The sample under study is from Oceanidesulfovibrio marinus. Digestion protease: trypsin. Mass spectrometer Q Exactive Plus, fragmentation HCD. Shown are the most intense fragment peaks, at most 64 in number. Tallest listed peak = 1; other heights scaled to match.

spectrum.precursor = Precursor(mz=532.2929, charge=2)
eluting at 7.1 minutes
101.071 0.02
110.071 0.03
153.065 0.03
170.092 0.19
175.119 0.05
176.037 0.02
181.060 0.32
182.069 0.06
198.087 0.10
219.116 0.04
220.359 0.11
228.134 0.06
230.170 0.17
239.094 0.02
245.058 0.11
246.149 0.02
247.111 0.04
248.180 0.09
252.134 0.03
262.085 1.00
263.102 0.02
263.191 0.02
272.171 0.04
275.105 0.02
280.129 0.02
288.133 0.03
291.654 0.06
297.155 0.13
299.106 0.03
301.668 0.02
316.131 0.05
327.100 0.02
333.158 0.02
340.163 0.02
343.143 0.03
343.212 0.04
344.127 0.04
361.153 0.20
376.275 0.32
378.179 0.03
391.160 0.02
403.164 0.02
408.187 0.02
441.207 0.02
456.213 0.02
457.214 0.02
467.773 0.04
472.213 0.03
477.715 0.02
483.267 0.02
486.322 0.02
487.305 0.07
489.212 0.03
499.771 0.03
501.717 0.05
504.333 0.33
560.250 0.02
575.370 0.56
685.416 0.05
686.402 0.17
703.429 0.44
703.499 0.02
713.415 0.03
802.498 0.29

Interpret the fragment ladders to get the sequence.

The precursor sits at m/z 532.2929 with charge 2+, so the neutral mass is 1062.571 Da.

Stepping through the y ions from the C-terminus, beginning from water plus a proton (19.018):
y1 376.275: +357.257 = K(+229.16)
y2 504.333: +128.058 = Q
y3 575.370: +71.037 = A
y4 703.429: +128.059 = Q
y5 802.498: +99.069 = V
Final y -> MH+: 261.08 = a gap, perhaps C(+57.02) + T, or M(+15.99) + N

Beginning at a proton (1.007), read the b ions from the N-terminus:
b2 262.085: +261.078 = a gap, perhaps C(+57.02) + T, or M(+15.99) + N
b3 361.153: +99.068 = V
b4 489.212: +128.059 = Q
b5 560.250: +71.038 = A
How far from the last b ion to MH+ minus water? 485.32 = a gap, perhaps K(+229.16) + Q

Partial sequence: [gap 261.078]VQAQK(+229.16).

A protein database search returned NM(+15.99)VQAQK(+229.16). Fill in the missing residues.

261.078: NM(+15.99), 261.078 by calculation
Calculated mass 1062.569 Da; observed 1062.571 Da.

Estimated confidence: firm
Annotation: 376.275 -> y1 | 504.333 -> y2 | 575.370 -> y3 | 703.429 -> y4 | 802.498 -> y5 | 262.085 -> b2 | 361.153 -> b3 | 489.212 -> b4 | 560.250 -> b5 | 486.322 -> y2-H2O | 487.305 -> y2-NH3 | 685.416 -> y4-H2O | 686.402 -> y4-NH3 | 198.087 -> b2-CH4SO | 245.058 -> b2-NH3 | 297.155 -> b3-CH4SO | 343.143 -> b3-H2O | 344.127 -> b3-NH3 | 333.158 -> a3 | 219.116 -> internal-M(+15.99)V-CO | 228.134 -> internal-VQ | 247.111 -> internal-M(+15.99)V | 101.071 -> imm(Q) | 230.170 -> tag ion